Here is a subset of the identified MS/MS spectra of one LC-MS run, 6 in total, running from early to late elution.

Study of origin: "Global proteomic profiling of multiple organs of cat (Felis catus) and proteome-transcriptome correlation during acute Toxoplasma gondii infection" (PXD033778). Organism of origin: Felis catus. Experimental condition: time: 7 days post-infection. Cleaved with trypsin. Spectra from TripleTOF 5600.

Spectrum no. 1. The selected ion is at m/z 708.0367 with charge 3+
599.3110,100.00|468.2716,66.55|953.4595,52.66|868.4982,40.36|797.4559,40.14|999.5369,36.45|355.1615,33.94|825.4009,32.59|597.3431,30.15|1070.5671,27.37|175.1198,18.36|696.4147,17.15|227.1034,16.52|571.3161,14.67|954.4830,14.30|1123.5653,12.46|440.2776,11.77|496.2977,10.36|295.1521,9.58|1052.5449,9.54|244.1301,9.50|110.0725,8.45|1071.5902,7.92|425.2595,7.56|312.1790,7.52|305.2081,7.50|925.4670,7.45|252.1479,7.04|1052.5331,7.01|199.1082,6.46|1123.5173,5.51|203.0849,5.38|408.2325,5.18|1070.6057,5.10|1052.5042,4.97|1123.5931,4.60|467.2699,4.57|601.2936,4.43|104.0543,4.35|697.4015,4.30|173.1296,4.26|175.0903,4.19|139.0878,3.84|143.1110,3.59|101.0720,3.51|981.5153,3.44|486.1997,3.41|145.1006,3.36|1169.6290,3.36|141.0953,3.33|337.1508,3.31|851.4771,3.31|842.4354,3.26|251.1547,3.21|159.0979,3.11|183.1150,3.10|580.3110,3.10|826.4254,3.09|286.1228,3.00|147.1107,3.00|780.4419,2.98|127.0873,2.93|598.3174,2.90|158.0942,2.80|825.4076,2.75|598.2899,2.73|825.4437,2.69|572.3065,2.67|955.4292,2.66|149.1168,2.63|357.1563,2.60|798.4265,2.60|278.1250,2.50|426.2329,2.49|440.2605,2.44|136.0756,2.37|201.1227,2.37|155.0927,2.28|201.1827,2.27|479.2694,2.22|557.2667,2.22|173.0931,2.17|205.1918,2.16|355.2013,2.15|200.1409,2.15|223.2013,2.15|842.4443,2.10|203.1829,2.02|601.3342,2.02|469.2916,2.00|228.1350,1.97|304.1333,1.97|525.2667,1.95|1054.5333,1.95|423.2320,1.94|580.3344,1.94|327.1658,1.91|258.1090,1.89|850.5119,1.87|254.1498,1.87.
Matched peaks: y1 +R (175.1198); y2 +H (312.1790); y3 +L (425.2595); y4 +A (496.2977); y5 +T (597.3431); y6 +V (696.4147); y7 +T (797.4559); y8 +A (868.4982); y9 +M (999.5369); y10 +A (1070.5671); y11 +V (1169.6290); b1 +(itraq8)-Y (468.2716); b2 +M (599.3110); b4 +PE (825.4076); b5 +Q (953.4595); b6 +V (1052.5331); b7 +A (1123.5653); y1-NH3 (158.0942); y2-NH3 (295.1521); y3-NH3 (408.2325); y4-NH3 (479.2694); y5-NH3 (580.3110); y7-NH3 (780.4419); y8-NH3 (851.4771); y8-NH3 2+ (426.2329); y9-H2O (981.5153); y10-H2O (1052.5449); a1 (440.2776); a2 (571.3161); a5 (925.4670); int. AT (173.0931); int. AM-CO (175.0903); int. PE-CO (199.1082); int. TV (201.1227); int. AM (203.0849); int. PE (227.1034); int. QV (228.1350); int. EQ (258.1090); int. MAT-H2O (286.1228); int. MAT (304.1333); int. PEQ-H2O (337.1508); int. PEQ (355.1615); int. TALH (423.2320); int. MPEQ (486.1997); int. PEQVA (525.2667); M immonium (104.0543); H immonium (110.0725); Y immonium (136.0756); intact tag (305.2081)
Proposed peptide: (itraq8)-YMPEQVAMATVTALHR
Estimated confidence: confident
Other possibilities: none found
Monoisotopic mass: 2121.1018 Da
Bond coverage: 14 of 15

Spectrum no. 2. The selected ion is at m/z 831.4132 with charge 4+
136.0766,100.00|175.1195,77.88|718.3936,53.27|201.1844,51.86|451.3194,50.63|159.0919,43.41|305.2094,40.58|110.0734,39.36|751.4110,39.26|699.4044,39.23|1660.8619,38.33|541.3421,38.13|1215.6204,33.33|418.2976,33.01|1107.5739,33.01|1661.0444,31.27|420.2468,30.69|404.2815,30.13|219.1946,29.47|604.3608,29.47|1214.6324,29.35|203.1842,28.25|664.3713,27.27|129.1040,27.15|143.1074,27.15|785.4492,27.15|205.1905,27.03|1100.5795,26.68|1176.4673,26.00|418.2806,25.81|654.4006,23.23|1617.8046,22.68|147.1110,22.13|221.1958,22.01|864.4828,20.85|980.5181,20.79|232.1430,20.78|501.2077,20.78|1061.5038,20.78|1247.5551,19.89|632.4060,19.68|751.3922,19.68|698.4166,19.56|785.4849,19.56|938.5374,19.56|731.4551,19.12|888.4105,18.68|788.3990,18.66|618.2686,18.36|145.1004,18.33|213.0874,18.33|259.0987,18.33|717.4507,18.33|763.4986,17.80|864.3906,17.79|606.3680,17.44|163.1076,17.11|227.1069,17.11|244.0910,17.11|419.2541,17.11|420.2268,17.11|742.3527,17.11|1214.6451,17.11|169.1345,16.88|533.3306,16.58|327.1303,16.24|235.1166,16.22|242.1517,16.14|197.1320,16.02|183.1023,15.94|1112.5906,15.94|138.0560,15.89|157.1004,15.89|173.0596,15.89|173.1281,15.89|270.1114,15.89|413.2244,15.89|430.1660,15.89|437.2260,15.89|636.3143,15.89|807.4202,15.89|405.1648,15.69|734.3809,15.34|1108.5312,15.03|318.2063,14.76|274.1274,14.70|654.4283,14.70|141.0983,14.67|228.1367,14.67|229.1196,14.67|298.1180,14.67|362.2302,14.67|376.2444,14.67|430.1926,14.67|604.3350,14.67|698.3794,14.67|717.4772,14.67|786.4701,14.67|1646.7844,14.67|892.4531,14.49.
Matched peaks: y1 +R (175.1195); y2 +G (232.1430); y6 (664.3713); y7 +S (751.4110); y8 +I (864.4828); y11 +GAD (1107.5739); b1 +(itraq8)-V (404.2815); b2 +H (541.3421); b3 +I (654.4283); b4 +M (785.4492); b7 +PSM (1100.5795); b8 +N (1214.6324); b12 (1646.7844); b13 2+ +E (888.4105); b18 2+ (1108.5312); y7-NH3 (734.3809); int. GAD (244.0910); int. NPD (327.1303); H immonium (110.0734); Y immonium (136.0766); intact tag (305.2094)
Proposed peptide: (itraq8)-VHIMPSMNPDGYEVAAAQGADISGYLVGR
Estimated confidence: confident
Other possibilities: none found
Monoisotopic mass: 3321.6429 Da
Bond coverage: 14 of 28

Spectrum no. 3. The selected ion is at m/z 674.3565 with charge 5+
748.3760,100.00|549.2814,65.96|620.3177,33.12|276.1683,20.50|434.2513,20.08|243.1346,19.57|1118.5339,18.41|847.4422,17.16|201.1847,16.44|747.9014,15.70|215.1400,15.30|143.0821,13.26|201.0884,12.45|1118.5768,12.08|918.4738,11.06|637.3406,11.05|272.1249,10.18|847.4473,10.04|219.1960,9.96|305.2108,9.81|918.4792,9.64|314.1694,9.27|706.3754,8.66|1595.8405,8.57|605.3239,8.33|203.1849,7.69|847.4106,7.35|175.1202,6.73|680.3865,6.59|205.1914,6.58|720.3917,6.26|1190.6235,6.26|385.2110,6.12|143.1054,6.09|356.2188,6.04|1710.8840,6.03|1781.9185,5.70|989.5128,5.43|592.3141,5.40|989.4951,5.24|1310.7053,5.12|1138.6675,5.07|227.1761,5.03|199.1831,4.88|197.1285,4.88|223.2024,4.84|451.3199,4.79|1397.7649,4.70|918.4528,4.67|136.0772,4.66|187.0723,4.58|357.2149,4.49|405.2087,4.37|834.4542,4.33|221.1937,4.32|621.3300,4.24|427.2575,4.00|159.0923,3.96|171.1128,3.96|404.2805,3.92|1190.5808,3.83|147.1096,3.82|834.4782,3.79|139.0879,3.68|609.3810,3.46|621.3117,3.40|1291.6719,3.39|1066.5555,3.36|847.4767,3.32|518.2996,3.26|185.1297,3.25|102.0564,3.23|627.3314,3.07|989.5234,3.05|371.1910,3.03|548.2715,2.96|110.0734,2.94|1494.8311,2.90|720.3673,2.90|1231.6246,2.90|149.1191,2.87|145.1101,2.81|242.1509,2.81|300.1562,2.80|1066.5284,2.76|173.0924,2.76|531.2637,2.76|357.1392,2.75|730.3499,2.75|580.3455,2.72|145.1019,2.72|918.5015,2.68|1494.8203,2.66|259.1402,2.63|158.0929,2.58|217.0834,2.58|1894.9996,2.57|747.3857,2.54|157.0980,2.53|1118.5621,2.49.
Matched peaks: y1 +R (175.1202); y2 +T (276.1683); y3 +E (405.2087); y4 +L (518.2996); y5 +S (605.3239); y6 +T (706.3754); y7 +K(itraq8) (1138.6675); y9 +GD (1310.7053); y10 +S (1397.7649); y11 +P (1494.8203); y11 2+ (747.9014); y12 +T (1595.8405); y13 +D (1710.8840); y14 +A (1781.9185); y15 +I (1894.9996); b1 +(itraq8)-E (434.2513); b2 +D (549.2814); b3 +A (620.3177); b4 +Q (748.3760); b5 +V (847.4473); b6 +A (918.4792); b7 +A (989.5234); b8 +E (1118.5621); b9 +I (1231.6246); y1-NH3 (158.0929); y2-NH3 (259.1402); y13-NH3 2+ (847.4422); b2-H2O (531.2637); a3 (592.3141); int. AA (143.0821); int. VA (171.1128); int. AE-CO (173.0924); int. IA (185.1297); int. DA (187.0723); int. AE (201.0884); int. EI-CO (215.1400); int. DT (217.0834); int. IL (227.1761); int. VAA (242.1509); int. EI (243.1346); int. AAE (272.1249); int. IAD (300.1562); int. AEI (314.1694); int. EIL (356.2188); int. PSGD (357.1392); int. VAAE (371.1910); int. AEIL (427.2575); E immonium (102.0564); intact tag (305.2108)
Proposed peptide: (itraq8)-EDAQVAAEILEIADTPSGDK(itraq8)TSLETR
Estimated confidence: confident
Other possibilities: none found
Monoisotopic mass: 3366.7616 Da
Bond coverage: 23 of 25

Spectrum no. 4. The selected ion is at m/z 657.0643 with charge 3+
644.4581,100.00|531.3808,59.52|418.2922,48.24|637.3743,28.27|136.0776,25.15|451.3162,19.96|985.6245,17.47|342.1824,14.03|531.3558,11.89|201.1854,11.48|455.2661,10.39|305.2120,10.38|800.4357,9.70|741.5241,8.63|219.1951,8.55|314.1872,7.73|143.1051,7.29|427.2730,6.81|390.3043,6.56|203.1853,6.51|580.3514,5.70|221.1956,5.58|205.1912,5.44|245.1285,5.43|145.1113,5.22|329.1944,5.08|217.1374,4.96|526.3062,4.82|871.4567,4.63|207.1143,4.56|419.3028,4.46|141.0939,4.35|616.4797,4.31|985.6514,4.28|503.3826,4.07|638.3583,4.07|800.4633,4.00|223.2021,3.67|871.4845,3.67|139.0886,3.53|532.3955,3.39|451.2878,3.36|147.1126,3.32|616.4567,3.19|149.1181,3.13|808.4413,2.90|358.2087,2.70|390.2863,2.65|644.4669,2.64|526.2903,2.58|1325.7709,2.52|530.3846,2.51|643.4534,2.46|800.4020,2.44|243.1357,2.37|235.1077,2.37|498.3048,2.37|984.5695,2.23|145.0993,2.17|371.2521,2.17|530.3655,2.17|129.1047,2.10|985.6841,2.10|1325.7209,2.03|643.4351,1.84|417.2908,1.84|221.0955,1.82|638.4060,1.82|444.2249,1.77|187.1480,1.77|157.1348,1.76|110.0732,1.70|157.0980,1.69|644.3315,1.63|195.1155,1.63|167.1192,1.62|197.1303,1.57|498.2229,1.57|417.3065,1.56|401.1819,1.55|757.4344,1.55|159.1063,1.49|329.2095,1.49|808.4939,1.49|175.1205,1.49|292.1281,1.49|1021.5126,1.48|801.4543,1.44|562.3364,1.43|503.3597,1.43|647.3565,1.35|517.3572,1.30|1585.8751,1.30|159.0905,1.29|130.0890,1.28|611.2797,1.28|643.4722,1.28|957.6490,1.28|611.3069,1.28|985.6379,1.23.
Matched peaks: y1 +K(itraq8) (451.3162); y2 +E (580.3514); y3 +G (637.3743); y4 +Y (800.4357); y5 +A (871.4845); y6 +L (984.5695); y9 +PPF (1325.7209); b1 +(itraq8)-I (418.2922); b2 +I (531.3808); b3 +I (644.4669); b4 +P (741.5241); b6 +PF (985.6379); a1 (390.3043); a2 (503.3826); a3 (616.4797); int. AYG (292.1281); int. PPF (342.1824); int. PFL (358.2087); int. IPPF (455.2661); Y immonium (136.0776); intact tag (305.2120)
Proposed peptide: (itraq8)-IIIPPFLAYGEK(itraq8)
Estimated confidence: confident
Other possibilities: none found
Monoisotopic mass: 1968.1909 Da
Bond coverage: 10 of 11

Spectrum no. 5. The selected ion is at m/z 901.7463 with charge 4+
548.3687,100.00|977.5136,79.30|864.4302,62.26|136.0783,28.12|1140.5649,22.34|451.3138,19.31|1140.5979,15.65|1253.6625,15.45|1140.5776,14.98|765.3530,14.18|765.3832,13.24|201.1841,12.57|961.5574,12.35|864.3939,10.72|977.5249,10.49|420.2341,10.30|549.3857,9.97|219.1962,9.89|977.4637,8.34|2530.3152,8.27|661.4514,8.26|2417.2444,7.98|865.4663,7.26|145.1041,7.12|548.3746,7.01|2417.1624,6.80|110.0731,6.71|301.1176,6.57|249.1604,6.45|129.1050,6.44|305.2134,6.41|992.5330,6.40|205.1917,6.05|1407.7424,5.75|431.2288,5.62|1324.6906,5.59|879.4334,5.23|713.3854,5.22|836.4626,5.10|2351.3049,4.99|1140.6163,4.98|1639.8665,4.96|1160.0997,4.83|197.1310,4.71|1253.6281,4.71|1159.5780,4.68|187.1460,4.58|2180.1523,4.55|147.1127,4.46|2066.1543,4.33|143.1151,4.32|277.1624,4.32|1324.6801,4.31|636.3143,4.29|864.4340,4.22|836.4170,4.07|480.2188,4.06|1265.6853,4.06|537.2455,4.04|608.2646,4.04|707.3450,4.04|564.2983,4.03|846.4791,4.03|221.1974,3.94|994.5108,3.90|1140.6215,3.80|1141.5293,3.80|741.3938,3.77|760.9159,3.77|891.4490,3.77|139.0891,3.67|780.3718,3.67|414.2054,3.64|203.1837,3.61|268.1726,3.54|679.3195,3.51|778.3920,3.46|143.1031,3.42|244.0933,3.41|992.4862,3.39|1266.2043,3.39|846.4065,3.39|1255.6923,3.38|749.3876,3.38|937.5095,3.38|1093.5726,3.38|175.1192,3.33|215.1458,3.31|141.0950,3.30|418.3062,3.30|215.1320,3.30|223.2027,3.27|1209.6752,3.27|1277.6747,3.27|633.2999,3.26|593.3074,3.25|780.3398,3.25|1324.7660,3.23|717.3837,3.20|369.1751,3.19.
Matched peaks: y1 +K(itraq8) (451.3138); y2 +P (548.3687); y3 +L (661.4514); y6 +GNE (961.5574); y17 (2066.1543); y19 2+ +TI (1140.6215); y20 +A (2351.3049); b1 +(itraq8)-D (420.2341); b3 +GS (564.2983); b6 +SGG (765.3530); b7 +V (864.4340); b8 +I (977.5249); b9 +Y (1140.5776); b10 +L (1253.6625); b11 +A (1324.6906); b14 +TIT (1639.8665); b21 2+ (1159.5780); b22 +V (2417.2444); b23 +I (2530.3152); b23 2+ (1265.6853); b26 2+ +LGN (1407.7424); b4-H2O (633.2999); b7-H2O (846.4065); int. VDHQ (480.2188); H immonium (110.0731); Y immonium (136.0783); intact tag (305.2134)
Proposed peptide: (itraq8)-DGSSGGVIYLATITAAGVDHQVILGNELPK(itraq8)
Estimated confidence: confident
Other possibilities: none found
Monoisotopic mass: 3602.9769 Da
Bond coverage: 18 of 29

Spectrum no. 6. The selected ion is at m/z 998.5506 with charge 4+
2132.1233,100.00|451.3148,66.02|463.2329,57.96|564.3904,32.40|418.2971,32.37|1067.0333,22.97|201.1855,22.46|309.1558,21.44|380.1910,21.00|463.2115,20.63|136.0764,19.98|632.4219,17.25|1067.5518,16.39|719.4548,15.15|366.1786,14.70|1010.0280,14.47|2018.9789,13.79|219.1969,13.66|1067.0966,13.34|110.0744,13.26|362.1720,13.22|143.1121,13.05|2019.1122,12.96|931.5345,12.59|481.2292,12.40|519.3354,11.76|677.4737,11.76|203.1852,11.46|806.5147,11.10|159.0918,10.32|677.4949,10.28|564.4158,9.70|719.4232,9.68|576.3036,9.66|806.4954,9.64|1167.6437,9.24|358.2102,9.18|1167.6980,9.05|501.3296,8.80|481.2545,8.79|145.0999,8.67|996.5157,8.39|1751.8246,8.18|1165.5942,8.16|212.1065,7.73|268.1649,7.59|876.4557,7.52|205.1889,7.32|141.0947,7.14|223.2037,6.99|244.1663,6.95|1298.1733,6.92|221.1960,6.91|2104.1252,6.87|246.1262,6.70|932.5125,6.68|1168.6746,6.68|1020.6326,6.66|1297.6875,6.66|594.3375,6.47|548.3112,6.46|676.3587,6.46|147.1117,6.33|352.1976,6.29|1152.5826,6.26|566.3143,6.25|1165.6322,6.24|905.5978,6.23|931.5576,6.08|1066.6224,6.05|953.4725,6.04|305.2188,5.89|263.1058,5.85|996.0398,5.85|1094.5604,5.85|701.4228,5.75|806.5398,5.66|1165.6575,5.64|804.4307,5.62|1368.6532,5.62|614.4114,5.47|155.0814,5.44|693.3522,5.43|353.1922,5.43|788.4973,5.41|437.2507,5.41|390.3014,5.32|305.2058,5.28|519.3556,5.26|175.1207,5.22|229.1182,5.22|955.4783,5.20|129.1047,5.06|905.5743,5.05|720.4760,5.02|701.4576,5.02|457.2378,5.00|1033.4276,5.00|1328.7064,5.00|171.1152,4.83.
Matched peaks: y1 +K(itraq8) (451.3148); y3 +LL (677.4949); y4 +E (806.5398); y5 +V (905.5978); y6 +D (1020.6326); y7 +F (1167.6980); b1 +(itraq8)-L (418.2971); b2 +T (519.3354); b3 +I (632.4219); b4 +S (719.4548); b6 +PD (931.5345); b8 +YA (1165.6322); b9 +Y (1328.7064); b14 2+ (876.4557); b16 2+ +PG (953.4725); b17 2+ +I (1010.0280); b18 +I (2132.1233); b2-H2O (501.3296); b3-H2O (614.4114); b4-H2O (701.4576); b23-H2O 2+ (1297.6875); b23-NH3 2+ (1298.1733); a1 (390.3014); a18 (2104.1252); int. PGI (268.1649); int. PPN (309.1558); int. VFD (362.1720); int. PPNA (380.1910); Y immonium (136.0764)
Proposed peptide: (itraq8)-LTISPDYAYGATGHPGIIPPNATLVFDVELLK(itraq8)
Estimated confidence: confident
Other possibilities: none found
Monoisotopic mass: 3990.1968 Da
Bond coverage: 17 of 31